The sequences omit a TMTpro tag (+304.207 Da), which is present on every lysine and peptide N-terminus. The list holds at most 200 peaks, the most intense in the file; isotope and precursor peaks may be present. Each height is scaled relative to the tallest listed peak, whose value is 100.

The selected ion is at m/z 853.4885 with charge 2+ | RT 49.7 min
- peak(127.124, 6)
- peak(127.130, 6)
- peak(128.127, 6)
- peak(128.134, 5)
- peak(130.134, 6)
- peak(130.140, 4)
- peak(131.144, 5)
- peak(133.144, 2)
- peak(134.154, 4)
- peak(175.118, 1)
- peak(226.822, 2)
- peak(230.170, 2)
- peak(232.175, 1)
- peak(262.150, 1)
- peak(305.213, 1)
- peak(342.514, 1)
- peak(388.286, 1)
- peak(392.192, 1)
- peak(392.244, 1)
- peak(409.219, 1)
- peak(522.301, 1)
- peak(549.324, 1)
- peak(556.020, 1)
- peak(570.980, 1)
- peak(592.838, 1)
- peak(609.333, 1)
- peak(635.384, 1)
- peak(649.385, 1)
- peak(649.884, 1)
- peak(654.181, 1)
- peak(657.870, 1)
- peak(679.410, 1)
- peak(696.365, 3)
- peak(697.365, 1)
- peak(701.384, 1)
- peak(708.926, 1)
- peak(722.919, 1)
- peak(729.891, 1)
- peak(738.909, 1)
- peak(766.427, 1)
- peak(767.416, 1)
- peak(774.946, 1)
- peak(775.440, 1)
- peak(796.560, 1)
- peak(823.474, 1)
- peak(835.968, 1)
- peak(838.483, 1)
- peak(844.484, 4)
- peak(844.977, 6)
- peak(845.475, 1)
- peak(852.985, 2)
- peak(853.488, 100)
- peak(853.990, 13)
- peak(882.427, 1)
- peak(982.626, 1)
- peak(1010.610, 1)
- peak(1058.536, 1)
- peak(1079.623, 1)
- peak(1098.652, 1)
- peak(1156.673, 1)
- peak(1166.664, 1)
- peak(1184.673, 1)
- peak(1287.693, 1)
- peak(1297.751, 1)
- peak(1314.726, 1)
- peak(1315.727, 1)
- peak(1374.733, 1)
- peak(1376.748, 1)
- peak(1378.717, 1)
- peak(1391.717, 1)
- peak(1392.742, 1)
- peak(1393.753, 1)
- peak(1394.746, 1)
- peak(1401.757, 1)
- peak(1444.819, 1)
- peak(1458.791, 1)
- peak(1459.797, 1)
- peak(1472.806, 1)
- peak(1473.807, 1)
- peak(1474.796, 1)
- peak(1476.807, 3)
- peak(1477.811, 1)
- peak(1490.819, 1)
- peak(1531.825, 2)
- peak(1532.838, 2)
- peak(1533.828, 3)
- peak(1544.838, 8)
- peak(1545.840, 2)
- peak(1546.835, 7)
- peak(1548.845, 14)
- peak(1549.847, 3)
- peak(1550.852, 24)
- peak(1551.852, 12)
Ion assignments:
175.118 y(1)
262.150 y(2)
409.219 y(3)
522.301 y(4)
609.333 y(5)
696.365 y(6)
882.427 y(8)
1314.726 y(9)
657.870 y(9)^2
392.244 b(1)
1010.610 b(4)
549.324 b(5)^2
1184.673 b(6)
592.838 b(6)^2
1297.751 b(7)
649.385 b(7)^2
1444.819 b(8)
722.919 b(8)^2
766.427 b(9)^2
392.192 y(3)-17
1079.623 b(5)-18
1166.664 b(6)-18
796.560 a(2)
1156.673 a(6)
844.484 p-18^2
844.977 p-17^2
853.488 p^2
305.213 intact tag
127.124 tag reporter
127.130 tag reporter
128.127 tag reporter
128.134 tag reporter
130.134 tag reporter
130.140 tag reporter
131.144 tag reporter
133.144 tag reporter
134.154 tag reporter
649.884 b(7)^2 iso1
697.365 y(6) iso1
845.475 p-17^2 iso1
853.990 p^2 iso1
1315.727 y(9) iso1
First choice: SKGESSLFSR
Match probability: 99%
Mods: only the fixed ones
Formula: C62[13C]14H126N16[15N]4O23
Calculated mass: 1704.9656 Da
Intensity explained: 65%
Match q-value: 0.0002
Neutral mass: 1704.962 Da
Residues the ladder does not order: G3-E4

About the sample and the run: Cleaved with trypsin. The data come from Orbitrap Fusion Lumos.